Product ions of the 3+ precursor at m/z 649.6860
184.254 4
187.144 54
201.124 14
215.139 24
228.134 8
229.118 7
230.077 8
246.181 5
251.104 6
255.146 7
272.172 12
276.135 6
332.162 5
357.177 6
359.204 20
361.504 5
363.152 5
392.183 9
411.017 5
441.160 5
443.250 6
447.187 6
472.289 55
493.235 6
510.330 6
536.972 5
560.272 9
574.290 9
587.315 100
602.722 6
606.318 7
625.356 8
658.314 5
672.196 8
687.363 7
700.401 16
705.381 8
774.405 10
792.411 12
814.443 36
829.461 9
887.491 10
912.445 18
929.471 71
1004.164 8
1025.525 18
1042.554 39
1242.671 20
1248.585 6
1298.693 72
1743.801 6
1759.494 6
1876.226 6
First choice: TLLDYVSILDNLDLSPR (almost certain, 99%)
Modified residues: none
Error: +0.1 ppm
Matched intensity: 71%
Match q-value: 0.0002
From protein: [NU+] prion formation protein 1 (NEW1, Q08972)
Taxon: Saccharomyces cerevisiae
Observed mass: 1946.036 Da
Peak identities: 272.172 (y2 +PR); 359.204 (y3 +S); 472.289 (y4 +L); 587.315 (y5 +D); 700.401 (y6 +L); 814.443 (y7 +N); 929.471 (y8 +D); 1042.554 (y9 +L); 1242.671 (y11 +SI); 215.139 (b2 +TL); 443.250 (b4 +LD); 606.318 (b5 +Y); 705.381 (b6 +V); 792.411 (b7 +S); 255.146 (y2-NH3); 228.134 (y4-NH3 2+); 912.445 (y8-NH3); 1025.525 (y9-NH3); 774.405 (b7-H2O); 887.491 (b8-H2O); 187.144 (a2); 201.124 (SI internal); 229.118 (LD internal); 230.077 (DN internal); 392.183 (LDY internal)

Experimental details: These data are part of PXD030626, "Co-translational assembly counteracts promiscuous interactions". The sample under study is from Saccharomyces cerevisiae. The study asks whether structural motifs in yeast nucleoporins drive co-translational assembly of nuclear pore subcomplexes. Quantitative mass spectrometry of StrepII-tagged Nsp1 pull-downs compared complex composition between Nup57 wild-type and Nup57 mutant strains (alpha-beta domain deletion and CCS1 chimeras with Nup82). Experimental condition: material: affinity pull-down eluate. The enzyme used for digestion was trypsin. The spectra were recorded on Orbitrap Fusion Lumos. Charge deconvolution was applied to those fragments whose charge was readable.